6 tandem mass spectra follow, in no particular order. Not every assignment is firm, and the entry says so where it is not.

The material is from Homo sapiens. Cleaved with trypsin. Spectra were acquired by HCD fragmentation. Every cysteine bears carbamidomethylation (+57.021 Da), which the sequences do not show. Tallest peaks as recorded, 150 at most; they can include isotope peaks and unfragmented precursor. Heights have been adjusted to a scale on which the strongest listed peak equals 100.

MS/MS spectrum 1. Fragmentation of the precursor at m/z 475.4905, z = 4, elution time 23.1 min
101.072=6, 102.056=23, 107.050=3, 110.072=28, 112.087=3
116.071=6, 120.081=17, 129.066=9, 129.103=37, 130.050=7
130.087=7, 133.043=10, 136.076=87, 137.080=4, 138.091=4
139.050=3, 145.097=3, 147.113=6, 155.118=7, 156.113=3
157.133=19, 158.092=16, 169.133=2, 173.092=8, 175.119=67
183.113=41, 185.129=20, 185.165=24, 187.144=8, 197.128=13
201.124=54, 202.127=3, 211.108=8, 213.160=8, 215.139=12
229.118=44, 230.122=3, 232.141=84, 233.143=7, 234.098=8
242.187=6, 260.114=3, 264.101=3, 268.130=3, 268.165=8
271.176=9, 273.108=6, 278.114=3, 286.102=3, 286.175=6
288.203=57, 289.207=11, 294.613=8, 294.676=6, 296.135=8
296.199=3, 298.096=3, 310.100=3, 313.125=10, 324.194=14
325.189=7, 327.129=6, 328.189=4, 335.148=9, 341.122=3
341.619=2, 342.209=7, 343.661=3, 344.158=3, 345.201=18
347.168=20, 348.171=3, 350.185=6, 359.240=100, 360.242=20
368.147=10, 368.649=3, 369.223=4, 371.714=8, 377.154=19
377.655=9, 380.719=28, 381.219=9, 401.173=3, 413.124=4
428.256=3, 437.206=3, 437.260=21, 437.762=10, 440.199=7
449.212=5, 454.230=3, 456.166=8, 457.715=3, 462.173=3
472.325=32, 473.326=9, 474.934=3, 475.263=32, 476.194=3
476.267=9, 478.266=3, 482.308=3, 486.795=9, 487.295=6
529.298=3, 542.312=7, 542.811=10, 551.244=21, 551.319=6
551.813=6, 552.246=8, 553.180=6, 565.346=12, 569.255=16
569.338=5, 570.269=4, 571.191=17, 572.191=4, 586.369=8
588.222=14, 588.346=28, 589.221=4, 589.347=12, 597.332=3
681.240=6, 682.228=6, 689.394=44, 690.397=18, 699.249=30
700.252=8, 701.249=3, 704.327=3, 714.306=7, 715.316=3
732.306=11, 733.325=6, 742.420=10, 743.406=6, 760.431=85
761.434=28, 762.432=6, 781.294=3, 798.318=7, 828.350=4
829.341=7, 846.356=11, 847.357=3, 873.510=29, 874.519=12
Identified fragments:
101.072: imm Q
102.056: imm E
110.072: imm H
112.087: imm R-NH3
133.043: imm C(cam)
158.092: y1-NH3+
175.119: y1+
232.141: y2+
233.143: y2+ M+1
268.165: int IAT-H2O
286.102: b5++
286.175: int IAT
294.676: y5++
296.135: b3+
328.189: int VEV
341.122: b6-H2O++
341.619: b6-NH3++
345.201: y6++
347.168: y3+
348.171: y3+ M+1
371.714: y7-H2O++
380.719: y7++
381.219: y7++ M+1
413.124: int HCN[Deamidated]
428.256: y8-H2O++
437.260: y8++
437.762: y8++ M+1
456.166: b4+
486.795: y9++
487.295: y9++ M+1
542.312: y10-H2O++
542.811: y10-H2O++ M+1
551.319: y10++
553.180: b5-H2O+
571.191: b5+
572.191: b5+ M+1
588.346: y5+
589.347: y5+ M+1
681.240: b6-H2O+
682.228: b6-NH3+
689.394: y6+
690.397: y6+ M+1
699.249: b6+
700.252: b6+ M+1
701.249: b6+ M+2
704.327: b13-NH3++
742.420: y7-H2O+
743.406: y7-NH3+
760.431: y7+
761.434: y7+ M+1
762.432: y7+ M+2
781.294: b7-NH3+
798.318: b7+
873.510: y8+
874.519: y8+ M+1
Likeliest peptide: GTHCN[Deamidated]QVEVIATLKDGR
Confidence: fairly high, 95%
Next best: none close
Matched intensity: 43%

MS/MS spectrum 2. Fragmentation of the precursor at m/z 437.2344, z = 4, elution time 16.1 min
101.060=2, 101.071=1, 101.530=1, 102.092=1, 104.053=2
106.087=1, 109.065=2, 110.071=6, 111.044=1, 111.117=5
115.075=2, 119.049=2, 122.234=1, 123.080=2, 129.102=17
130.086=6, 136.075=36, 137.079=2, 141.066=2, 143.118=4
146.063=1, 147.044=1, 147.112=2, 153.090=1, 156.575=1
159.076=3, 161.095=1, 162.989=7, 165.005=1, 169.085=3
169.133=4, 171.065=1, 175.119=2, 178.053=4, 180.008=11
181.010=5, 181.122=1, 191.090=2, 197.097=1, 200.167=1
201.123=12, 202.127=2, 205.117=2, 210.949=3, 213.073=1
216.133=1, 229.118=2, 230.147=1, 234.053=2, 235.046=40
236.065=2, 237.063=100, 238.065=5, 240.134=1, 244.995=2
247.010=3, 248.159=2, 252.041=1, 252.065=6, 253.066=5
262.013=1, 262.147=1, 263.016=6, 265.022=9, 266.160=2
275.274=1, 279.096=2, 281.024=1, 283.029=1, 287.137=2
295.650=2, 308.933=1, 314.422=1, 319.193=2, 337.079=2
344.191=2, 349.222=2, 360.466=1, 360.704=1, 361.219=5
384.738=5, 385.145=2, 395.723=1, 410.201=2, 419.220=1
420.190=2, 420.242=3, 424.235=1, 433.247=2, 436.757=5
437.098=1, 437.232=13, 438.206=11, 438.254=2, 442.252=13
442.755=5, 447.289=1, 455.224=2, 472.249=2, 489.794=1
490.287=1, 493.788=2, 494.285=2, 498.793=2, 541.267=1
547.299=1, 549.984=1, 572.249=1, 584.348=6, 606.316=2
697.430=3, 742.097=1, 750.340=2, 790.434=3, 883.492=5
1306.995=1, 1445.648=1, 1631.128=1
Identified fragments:
101.071: imm Q
110.071: imm H
129.102: y1-H2O+
130.086: y1-NH3+
136.075: imm Y
137.079: imm Y M+1
147.112: y1+
216.133: b2+
230.147: y2-H2O+
248.159: y2+
319.193: y3+
344.191: b3+
349.222: y6++
384.738: y7++
433.247: y8-H2O++
437.232: precursor++++
442.252: y8++
442.755: y8++ M+1
447.289: y4+
455.224: b4-NH3+
472.249: b4+
498.793: y9++
547.299: y10-H2O++
584.348: y5+
697.430: y6+
750.340: b6+
883.492: y8+
Likeliest peptide: KSQQYDLN[Deamidated]ALHKATK
Confidence: high, 99%
Next best: none close
Matched intensity: 28%

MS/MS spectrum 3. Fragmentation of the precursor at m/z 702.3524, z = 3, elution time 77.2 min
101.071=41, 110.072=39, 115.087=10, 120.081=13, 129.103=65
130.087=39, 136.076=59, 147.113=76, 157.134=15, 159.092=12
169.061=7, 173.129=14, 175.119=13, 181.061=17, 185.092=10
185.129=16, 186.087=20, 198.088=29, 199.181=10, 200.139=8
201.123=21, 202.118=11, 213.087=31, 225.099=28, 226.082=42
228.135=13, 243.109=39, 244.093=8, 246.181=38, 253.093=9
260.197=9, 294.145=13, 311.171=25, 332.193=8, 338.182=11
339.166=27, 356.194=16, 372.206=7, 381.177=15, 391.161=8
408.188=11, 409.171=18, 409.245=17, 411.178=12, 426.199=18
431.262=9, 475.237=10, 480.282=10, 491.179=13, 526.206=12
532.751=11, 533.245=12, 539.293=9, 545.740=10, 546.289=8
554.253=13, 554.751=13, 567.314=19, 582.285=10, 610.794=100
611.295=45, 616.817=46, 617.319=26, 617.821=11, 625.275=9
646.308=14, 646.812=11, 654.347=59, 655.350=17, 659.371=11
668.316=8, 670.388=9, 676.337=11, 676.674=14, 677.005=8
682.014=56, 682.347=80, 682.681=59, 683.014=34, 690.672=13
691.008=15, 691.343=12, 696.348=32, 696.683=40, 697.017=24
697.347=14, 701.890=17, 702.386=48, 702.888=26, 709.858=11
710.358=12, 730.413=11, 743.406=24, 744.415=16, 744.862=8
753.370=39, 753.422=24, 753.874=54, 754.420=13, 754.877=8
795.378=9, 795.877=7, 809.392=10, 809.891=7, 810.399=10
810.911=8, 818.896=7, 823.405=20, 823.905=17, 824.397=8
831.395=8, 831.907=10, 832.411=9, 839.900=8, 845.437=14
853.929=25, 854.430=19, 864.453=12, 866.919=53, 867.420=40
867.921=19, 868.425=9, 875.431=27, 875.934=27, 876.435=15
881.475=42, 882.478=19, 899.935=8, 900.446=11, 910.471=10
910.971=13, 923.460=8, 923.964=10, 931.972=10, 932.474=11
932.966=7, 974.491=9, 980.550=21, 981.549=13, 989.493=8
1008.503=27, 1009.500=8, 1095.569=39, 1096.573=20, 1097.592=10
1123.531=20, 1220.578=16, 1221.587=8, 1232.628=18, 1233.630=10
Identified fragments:
101.071: a1+
110.072: imm H
129.103: y1-H2O+
130.087: y1-NH3+
136.076: imm Y
147.113: y1+
159.092: imm W
173.129: int LS-CO
200.139: int NL-CO
201.123: int LS
225.099: b2-H2O+
226.082: b2-NH3+
228.135: int NL
243.109: b2+
246.181: y2+
253.093: int HD
338.182: b3-H2O+
339.166: b3-NH3+
356.194: b3+
409.171: int SSAY
409.245: y3+
411.178: int SWH
426.199: b4-NH3+
480.282: y4+
526.206: int SWHD
554.253: b9-H2O++
554.751: b9-H2O++ M+1
567.314: y5+
616.817: y11++
617.319: y11++ M+1
617.821: y11++ M+2
654.347: y6+
655.350: y6+ M+1
696.348: precursor-H2O+++
696.683: precursor-H2O+++ M+1
697.017: precursor-H2O+++ M+2
697.347: precursor-H2O+++ M+3
709.858: y12++
710.358: y12++ M+1
744.862: y13-NH3++
753.370: y13++
753.422: y7+
753.874: y13++ M+1
754.420: y7+ M+1
823.405: y14-NH3++
823.905: y14-NH3++ M+1
839.900: b15-H2O++
864.453: y8-NH3+
866.919: y15-NH3++
867.420: y15-NH3++ M+1
867.921: y15-NH3++ M+2
868.425: y15-NH3++ M+3
875.431: y15++
875.934: y15++ M+1
876.435: y15++ M+2
881.475: y8+
882.478: y8+ M+1
923.460: y16-NH3++
923.964: y16-NH3++ M+1
931.972: y16++
932.474: y16++ M+1
980.550: y9+
981.549: y9+ M+1
1095.569: y10+
1096.573: y10+ M+1
1232.628: y11+
1233.630: y11+ M+1
Likeliest peptide: QNLSR[Deamidated]SWHDVQVSSAYVK
Confidence: high, 99%
Next best: none close
Matched intensity: 54%

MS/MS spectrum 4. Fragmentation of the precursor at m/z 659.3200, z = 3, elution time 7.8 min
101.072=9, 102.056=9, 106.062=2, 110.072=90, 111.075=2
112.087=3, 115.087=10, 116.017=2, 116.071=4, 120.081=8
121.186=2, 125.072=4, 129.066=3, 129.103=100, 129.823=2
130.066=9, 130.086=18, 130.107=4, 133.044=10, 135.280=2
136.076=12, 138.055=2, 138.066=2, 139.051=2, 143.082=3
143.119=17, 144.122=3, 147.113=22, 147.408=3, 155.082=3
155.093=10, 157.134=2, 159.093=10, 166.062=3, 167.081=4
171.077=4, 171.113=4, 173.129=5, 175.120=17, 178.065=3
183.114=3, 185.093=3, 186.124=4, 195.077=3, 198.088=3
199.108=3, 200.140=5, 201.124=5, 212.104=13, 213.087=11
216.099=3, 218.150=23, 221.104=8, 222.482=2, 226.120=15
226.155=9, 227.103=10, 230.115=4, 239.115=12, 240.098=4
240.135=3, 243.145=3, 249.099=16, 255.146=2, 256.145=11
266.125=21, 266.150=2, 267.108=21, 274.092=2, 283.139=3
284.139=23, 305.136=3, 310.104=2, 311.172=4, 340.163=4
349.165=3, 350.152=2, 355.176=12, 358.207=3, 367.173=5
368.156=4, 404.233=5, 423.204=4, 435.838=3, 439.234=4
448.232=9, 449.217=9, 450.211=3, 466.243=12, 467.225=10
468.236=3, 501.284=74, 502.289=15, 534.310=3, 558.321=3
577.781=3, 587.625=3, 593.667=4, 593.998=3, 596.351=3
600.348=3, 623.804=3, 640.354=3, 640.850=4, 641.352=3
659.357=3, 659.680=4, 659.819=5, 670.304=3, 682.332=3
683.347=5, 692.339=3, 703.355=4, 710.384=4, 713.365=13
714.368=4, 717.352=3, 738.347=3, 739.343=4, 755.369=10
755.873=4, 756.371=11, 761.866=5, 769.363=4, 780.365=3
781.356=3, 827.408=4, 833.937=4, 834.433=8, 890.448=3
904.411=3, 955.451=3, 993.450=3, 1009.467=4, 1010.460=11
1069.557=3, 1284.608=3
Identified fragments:
101.072: imm Q
110.072: imm H
111.075: imm H M+1
129.103: y1-H2O+
130.086: y1-NH3+
147.113: y1+
159.093: imm W
198.088: int TGG-H2O
200.140: y2-H2O+
201.124: y2-NH3+
216.099: int TGG
218.150: y2+
243.145: int GGK
249.099: b2-NH3+
266.125: b2+
349.165: b3-H2O+
350.152: b3-NH3+
355.176: int PWA
367.173: b3+
404.233: y3+
448.232: b4-H2O+
449.217: b4-NH3+
466.243: b4+
501.284: y4+
502.289: y4+ M+1
692.339: b6+
713.365: y6+
714.368: y6+ M+1
738.347: b14++
827.408: y7+
1069.557: y10+
Likeliest peptide: HQTVPQ[Deamidated]NTGGKNPDPWAK
Confidence: medium, 70%
Next best: HQTVPQN[Deamidated]TGGKNPDPWAK (very low, 10%); HQ[Deamidated]TVPQNTGGKNPDPWAK (very low, 5%); HQTVPQNTGGKNPDPWAK picked at isotope +1 (very low, 5%)

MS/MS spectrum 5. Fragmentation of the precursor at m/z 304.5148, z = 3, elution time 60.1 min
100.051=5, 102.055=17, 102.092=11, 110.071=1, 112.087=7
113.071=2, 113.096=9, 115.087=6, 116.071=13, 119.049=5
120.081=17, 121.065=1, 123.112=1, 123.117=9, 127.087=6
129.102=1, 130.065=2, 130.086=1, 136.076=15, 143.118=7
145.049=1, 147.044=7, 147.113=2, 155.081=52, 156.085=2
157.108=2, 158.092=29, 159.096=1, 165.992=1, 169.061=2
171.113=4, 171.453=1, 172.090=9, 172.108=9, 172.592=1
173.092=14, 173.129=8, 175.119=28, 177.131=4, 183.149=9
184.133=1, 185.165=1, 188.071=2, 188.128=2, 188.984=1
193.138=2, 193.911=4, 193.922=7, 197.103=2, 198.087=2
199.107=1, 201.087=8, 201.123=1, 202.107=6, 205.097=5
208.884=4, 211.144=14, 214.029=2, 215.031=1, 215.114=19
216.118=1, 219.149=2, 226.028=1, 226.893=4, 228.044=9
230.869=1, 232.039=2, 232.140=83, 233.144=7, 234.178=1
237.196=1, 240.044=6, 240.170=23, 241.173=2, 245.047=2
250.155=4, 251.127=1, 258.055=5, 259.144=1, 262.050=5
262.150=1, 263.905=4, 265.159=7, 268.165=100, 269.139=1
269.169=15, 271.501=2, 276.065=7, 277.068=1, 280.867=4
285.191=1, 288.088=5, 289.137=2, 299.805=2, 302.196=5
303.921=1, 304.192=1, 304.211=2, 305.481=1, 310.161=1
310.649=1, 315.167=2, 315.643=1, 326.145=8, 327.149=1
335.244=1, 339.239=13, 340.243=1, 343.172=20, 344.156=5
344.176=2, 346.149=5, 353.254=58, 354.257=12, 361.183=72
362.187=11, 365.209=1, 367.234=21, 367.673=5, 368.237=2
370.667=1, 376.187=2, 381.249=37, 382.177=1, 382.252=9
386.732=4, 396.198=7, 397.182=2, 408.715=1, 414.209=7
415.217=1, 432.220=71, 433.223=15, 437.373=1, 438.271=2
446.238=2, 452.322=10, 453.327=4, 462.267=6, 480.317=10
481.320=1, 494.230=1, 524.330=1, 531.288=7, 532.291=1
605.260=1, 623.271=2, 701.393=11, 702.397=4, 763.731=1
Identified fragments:
102.055: imm E
112.087: imm R-NH3
127.087: int PG-CO
143.118: int GI-CO
155.081: int PG
156.085: int PG M+1
157.108: y1-H2O+
158.092: y1-NH3+
159.096: y1-NH3+ M+1
171.113: int GI
172.090: y3-H2O++
172.592: y3-H2O++ M+1
173.092: int AE-CO
175.119: y1+
183.149: a2+
201.087: int AE
211.144: b2+
215.114: y2-NH3+
216.118: y2-NH3+ M+1
232.140: y2+
233.144: y2+ M+1
240.170: a3+
241.173: a3+ M+1
250.155: b3-H2O+
268.165: b3+
269.169: b3+ M+1
343.172: y3-H2O+
344.156: y3-NH3+
344.176: y3-H2O+ M+1
353.254: a4+
354.257: a4+ M+1
361.183: y3+
362.187: y3+ M+1
367.234: int PGIV
368.237: int PGIV M+1
381.249: b4+
382.252: b4+ M+1
414.209: y4-H2O+
415.217: y4-H2O+ M+1
432.220: y4+
433.223: y4+ M+1
438.271: int PGIVA
452.322: a5+
453.327: a5+ M+1
480.317: b5+
481.320: b5+ M+1
531.288: y5+
532.291: y5+ M+1
701.393: y7+
702.397: y7+ M+1
Likeliest peptide: LPGIVAEGR
Confidence: high, 99%
Next best: none close
Matched intensity: 71%

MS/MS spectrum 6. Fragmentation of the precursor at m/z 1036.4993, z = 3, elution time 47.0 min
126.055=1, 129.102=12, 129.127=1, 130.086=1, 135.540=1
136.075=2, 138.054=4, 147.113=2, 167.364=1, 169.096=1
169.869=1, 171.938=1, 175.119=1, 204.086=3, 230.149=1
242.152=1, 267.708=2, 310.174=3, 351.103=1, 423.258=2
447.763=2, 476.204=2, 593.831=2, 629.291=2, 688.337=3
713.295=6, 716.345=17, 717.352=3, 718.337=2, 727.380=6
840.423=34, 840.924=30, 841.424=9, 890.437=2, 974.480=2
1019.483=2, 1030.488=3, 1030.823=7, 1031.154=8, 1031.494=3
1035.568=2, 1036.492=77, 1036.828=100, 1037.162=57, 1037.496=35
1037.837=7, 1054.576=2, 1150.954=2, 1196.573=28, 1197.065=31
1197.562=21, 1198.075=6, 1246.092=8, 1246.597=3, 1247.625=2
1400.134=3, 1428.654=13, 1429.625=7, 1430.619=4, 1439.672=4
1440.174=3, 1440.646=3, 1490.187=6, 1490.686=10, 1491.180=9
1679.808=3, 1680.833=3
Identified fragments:
129.102: y1-H2O+
130.086: y1-NH3+
136.075: imm Y
147.113: y1+
230.149: b2+
242.152: int LQ
310.174: y2+
423.258: y3+
713.295: int PEEELD
716.345: b6+
717.352: b6+ M+1
727.380: y11++
840.423: y13++
840.924: y13++ M+1
841.424: y13++ M+2
1030.488: precursor-H2O+++
1030.823: precursor-NH3+++
1031.154: precursor-NH3+++ M+1
1031.494: precursor-NH3+++ M+2
1036.492: precursor+++
1036.828: precursor+++ M+1
1037.162: precursor+++ M+2
1037.496: precursor+++ M+3
1196.573: y19++
1197.065: y19++ M+1
1197.562: y19++ M+2
1246.092: y20++
1246.597: y20++ M+1
1428.654: b12+
1439.672: y23++
1440.174: y23++ M+1
1490.187: y24++
1490.686: y24++ M+1
1491.180: y24++ M+2
1679.808: y13+
Likeliest peptide: KTEEEVPEEELDPEERDNFLQQLYK
Confidence: fairly high, 90%
Next best: none close
Matched intensity: 88%